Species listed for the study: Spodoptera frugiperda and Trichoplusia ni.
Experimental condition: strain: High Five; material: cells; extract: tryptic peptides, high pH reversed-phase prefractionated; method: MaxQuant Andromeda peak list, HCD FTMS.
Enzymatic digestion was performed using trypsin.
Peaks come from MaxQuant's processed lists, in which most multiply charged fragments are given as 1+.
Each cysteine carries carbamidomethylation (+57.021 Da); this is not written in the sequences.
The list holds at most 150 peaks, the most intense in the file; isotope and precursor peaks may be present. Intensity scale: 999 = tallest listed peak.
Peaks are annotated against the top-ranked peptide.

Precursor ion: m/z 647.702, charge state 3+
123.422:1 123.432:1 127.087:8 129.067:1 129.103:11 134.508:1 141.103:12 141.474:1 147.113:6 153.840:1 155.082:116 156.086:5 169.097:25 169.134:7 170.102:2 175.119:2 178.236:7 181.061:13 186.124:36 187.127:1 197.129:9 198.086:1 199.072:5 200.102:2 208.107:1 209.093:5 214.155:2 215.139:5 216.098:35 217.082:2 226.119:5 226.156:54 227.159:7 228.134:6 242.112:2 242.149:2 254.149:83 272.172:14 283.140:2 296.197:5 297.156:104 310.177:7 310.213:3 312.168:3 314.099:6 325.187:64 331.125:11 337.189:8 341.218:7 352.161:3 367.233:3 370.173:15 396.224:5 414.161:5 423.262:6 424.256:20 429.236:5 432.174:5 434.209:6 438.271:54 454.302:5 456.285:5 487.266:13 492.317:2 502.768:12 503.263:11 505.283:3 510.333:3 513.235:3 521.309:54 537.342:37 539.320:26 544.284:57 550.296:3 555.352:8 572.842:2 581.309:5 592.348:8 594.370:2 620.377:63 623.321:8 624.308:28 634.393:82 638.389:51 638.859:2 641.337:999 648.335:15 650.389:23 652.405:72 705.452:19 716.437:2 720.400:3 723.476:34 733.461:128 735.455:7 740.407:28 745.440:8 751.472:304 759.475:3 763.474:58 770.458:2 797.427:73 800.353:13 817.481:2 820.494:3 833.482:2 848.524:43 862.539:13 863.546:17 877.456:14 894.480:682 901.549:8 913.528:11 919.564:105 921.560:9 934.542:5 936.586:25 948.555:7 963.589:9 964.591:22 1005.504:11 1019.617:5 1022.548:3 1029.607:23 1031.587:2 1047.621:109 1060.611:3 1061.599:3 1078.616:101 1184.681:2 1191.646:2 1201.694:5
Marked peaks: {"127.09": "PG-CO internal", "141.10": "PA-CO internal", "155.08": "PG internal", "156.09": "PG internal isotope", "169.10": "PA internal", "169.13": "a2", "170.10": "PA internal isotope", "175.12": "y1", "197.13": "b2", "198.09": "SQ-H2O internal", "200.10": "AQ internal", "214.16": "QL-CO internal", "215.14": "LT internal", "216.10": "SQ internal", "226.12": "QP internal", "228.13": "VQ internal", "242.11": "PGS internal", "242.15": "QL internal", "254.15": "PGV internal", "272.17": "y2", "283.14": "QPG internal", "296.20": "b3", "297.16": "PAQ internal", "312.17": "y6-H2O++", "325.19": "PVQ internal", "341.22": "VQL internal", "370.17": "PGSQ internal", "424.26": "b4", "438.27": "PVQL internal", "456.29": "QLTL internal", "487.27": "y4", "502.77": "y10-H2O++", "503.26": "y10-NH3++", "537.34": "b5", "539.32": "PVQLT internal", "544.28": "y5", "550.30": "PAQPGV internal", "620.38": "b6-H2O", "623.32": "y6-H2O", "624.31": "y6-NH3", "638.39": "b6", "641.34": "y6", "652.41": "PVQLTL internal", "723.48": "a7", "733.46": "b7-H2O", "740.41": "y7", "751.47": "b7", "797.43": "y8", "848.52": "b8", "877.46": "y9-NH3", "894.48": "y9", "901.55": "b9-H2O", "919.56": "b9", "1005.50": "y10-NH3", "1022.55": "y10", "1029.61": "b10-H2O", "1047.62": "b10", "1201.69": "b12"}
Sequence: VPVQLTLPAQPGVPGSQPR
Est. probability: 98%
Molecular formula: C87H145N25O25 | Theoretical neutral mass: 1940.0843 Da | Intensity explained: 82% | Backbone bonds with an ion: 16 of 18 | Measured neutral mass: 1940.084 Da | Order not fixed by the main ion series: V1-P2, S16-Q17